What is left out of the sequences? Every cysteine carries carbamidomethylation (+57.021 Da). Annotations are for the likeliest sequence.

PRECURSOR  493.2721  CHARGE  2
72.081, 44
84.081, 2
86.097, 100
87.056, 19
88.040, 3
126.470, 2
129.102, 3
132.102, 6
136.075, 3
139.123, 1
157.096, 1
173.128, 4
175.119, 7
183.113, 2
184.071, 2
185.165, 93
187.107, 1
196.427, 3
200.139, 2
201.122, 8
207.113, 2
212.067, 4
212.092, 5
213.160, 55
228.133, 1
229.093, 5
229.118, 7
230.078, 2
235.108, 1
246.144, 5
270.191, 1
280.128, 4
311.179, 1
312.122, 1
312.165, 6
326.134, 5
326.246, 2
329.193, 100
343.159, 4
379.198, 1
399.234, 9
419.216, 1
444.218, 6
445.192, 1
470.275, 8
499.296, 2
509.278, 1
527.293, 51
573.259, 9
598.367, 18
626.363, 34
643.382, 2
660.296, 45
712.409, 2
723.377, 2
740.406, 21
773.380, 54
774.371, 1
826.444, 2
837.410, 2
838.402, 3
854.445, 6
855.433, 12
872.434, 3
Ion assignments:
mz,ion
175.119,y1 +R
329.193,y3 +PG
444.218,y4 +D
573.259,y5 +E
660.296,y6 +S
773.380,y7 +I
872.434,y8 +V
213.160,b2 +LV
326.246,b3 +I
312.165,y3-NH3
854.445,y8-H2O
855.433,y8-NH3
185.165,a2
173.128,internal IS-CO
183.113,internal IS-H2O
201.122,internal IS
445.192,internal ISED
72.081,V immonium
86.097,L/I immonium
88.040,D immonium
Rank 1: LVISEDPGR
Est. probability: 90%
Modified residues: none; Calculated monoisotopic mass: 984.5240 Da; Precursor mass error: +5.7 ppm; Share of listed intensity explained: 69%; Protein: Peptidase C15, pyroglutamyl peptidase I-like protein (SMACR_05193, A0A8S8ZQV3); Organism: Sordaria macrospora; Neutral mass: 984.530 Da; Order not shown by the fragments: P7-G8

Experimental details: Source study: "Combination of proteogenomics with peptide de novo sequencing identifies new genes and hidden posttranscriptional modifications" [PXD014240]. The sample under study is from Sordaria macrospora. Recorded for this sample: strain: R19027 (wild type); genotype: wild type; genome: PRJNA391581; material: mycelium; time: 7 days; medium: BMM liquid medium; method: trypsin digestion, pH 8. Digest: trypsin.